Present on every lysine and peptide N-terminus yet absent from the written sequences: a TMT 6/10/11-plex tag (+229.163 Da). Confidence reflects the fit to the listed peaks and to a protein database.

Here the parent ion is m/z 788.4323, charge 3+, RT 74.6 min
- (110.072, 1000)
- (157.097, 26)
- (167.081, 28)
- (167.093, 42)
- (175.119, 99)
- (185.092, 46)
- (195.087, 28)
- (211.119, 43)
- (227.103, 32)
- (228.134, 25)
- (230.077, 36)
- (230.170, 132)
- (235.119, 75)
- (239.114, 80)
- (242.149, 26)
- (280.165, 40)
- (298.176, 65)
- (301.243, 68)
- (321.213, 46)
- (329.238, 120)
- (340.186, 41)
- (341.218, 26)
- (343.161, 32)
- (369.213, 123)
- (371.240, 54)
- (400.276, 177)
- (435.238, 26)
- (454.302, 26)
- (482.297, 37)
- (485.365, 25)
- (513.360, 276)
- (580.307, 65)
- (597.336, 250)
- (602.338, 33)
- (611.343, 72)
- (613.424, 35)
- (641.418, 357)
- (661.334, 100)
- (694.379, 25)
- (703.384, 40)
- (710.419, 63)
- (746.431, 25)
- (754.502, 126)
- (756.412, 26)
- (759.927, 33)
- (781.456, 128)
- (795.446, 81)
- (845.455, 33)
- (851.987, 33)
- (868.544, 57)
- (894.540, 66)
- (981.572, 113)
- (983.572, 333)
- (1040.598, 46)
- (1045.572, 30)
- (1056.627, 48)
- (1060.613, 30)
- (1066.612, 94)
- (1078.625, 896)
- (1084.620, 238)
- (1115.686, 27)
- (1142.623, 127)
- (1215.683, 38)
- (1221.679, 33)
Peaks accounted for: 175.12 is y(1) +R; 435.24 is y(3) +LM(+15.99); 661.33 is y(5) +PE; 845.46 is y(7) +AI; 1045.57 is y(9) +SL; 1142.62 is y(10) +P; 329.24 is b(1) +V; 400.28 is b(2) +A; 513.36 is b(3) +I; 641.42 is b(4) +Q; 754.50 is b(5) +L; 868.54 is b(6) +N; 983.57 is b(7) +D; 1084.62 is b(8) +T; 1221.68 is b(9) +H; 611.34 is b(9)^2; 703.38 is b(11)^2 +PS; 759.93 is b(12)^2 +L; 795.45 is b(13)^2 +A; 851.99 is b(14)^2 +I; 371.24 is y(3)-CH4SO; 597.34 is y(5)-CH4SO; 710.42 is y(6)-CH4SO; 756.41 is y(6)-H2O; 781.46 is y(7)-CH4SO; 894.54 is y(8)-CH4SO; 981.57 is y(9)-CH4SO; 1078.63 is y(10)-CH4SO; 1215.68 is y(11)-CH4SO; 1066.61 is b(8)-H2O; 602.34 is b(9)-H2O^2; 694.38 is b(11)-H2O^2; 301.24 is a(1); 485.37 is a(3); 613.42 is a(4); 1056.63 is a(8); 157.10 is internal-PS-CO; 167.08 is internal-PS-H2O; 185.09 is internal-PS; 211.12 is internal-TH-CO; 227.10 is internal-PE; 228.13 is internal-LN; 230.08 is internal-ND; 235.12 is internal-HP; 239.11 is internal-TH; 242.15 is internal-IQ; 280.17 is internal-PSL-H2O; 298.18 is internal-PSL; 340.19 is internal-IPE; 343.16 is internal-LND; 369.21 is internal-PSLA; 482.30 is internal-PSLAI; 110.07 is imm. H; 230.17 is tag ion
Top hit: VAIQLNDTHPSLAIPELM(+15.99)R
Match probability: 99%
Other contenders: none close
Molecular formula: C101[13C]4H176N27[15N]O31S; Matched intensity: 95%; Backbone bonds with an ion: 16 of 18; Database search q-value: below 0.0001

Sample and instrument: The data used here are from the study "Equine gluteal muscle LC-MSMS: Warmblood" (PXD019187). The sample was obtained from Equus caballus. Experimental condition: strain: Warmblood; material: gluteus medius muscle; mixed groups: myofibrillar myopathy and control horses in one TMT10 set; extract: RIPA buffer protein extract, tryptic peptides. Cleavage enzyme: trypsin. Data acquired on Q Exactive HF.